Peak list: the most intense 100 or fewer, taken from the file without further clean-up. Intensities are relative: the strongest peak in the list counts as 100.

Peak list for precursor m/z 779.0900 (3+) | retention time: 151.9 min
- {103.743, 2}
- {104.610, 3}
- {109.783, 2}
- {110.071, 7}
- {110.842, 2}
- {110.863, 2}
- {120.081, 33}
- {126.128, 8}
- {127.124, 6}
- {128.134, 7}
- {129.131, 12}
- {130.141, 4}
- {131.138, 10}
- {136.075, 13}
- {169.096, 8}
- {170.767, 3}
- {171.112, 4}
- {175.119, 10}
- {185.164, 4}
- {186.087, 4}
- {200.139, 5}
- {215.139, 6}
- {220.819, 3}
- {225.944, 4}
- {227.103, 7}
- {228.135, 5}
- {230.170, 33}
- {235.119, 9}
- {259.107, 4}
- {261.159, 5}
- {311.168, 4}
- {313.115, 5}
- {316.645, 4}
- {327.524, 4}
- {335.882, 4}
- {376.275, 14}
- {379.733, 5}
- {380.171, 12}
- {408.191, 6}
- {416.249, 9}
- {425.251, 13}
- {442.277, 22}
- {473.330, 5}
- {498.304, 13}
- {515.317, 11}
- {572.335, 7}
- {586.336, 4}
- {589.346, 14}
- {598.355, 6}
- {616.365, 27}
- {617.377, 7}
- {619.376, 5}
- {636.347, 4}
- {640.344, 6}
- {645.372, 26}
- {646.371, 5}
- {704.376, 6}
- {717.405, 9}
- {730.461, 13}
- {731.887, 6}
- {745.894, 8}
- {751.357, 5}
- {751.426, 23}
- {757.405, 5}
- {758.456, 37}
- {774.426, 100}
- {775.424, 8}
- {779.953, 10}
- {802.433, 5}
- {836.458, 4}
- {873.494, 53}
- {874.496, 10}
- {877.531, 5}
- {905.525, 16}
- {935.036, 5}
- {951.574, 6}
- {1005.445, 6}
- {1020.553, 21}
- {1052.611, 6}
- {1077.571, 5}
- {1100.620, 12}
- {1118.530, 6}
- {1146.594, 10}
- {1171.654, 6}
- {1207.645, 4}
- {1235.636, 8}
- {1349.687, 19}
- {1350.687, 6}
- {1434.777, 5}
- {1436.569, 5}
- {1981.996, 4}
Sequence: RDILFLFDGSANLVGQFPAVR, probability 99%
Error: -0.1 ppm | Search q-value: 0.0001 | Source protein: Collagen type VI alpha 3 chain (COL6A3, A0ABI7X184) | Precursor neutral mass: 2334.248 Da | Order taken from the database: R1-L4, P18-V20
Matched peaks: 774.426 (y7), 873.494 (y8), 758.456 (b6), 120.081 (F immonium), 645.372 (b5), 442.277 (y4), 1020.553 (b8), 1349.687 (b12), 905.525 (b7), 589.346 (y5), 498.304 (b4), 425.251 (y4-17), 730.461 (a6), 129.131 (reporter ion), 1100.620 (y10), 131.138 (reporter ion), 1146.594 (b10-18), 874.496 (y8 M+1), 175.119 (y1), 717.405 (y6), 775.424 (y7 M+1), 1235.636 (b11), 169.096 (internal-PA), 126.128 (reporter ion), 128.134 (reporter ion), 617.377 (a5), 1350.687 (b12 M+1), 731.887 (b13^2), 127.124 (reporter ion), 1171.654 (y11), 200.139 (internal-NL-28), 379.733 (b6^2), 261.159 (internal-LF), 1077.571 (b9), 877.531 (a7), 757.405 (y7-17), 646.371 (b5 M+1), 228.135 (internal-NL), 586.336 (y11^2), 1207.645 (a11), 130.141 (reporter ion), 186.087 (internal-AN), 171.112 (internal-AV)

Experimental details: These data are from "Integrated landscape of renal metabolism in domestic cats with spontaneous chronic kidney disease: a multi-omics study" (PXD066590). In terms of species, the sample is from Felis catus. Conditions of this sample: material: kidney medulla. The proteins underwent trypsin digestion. The peptides were measured on Orbitrap Fusion Lumos.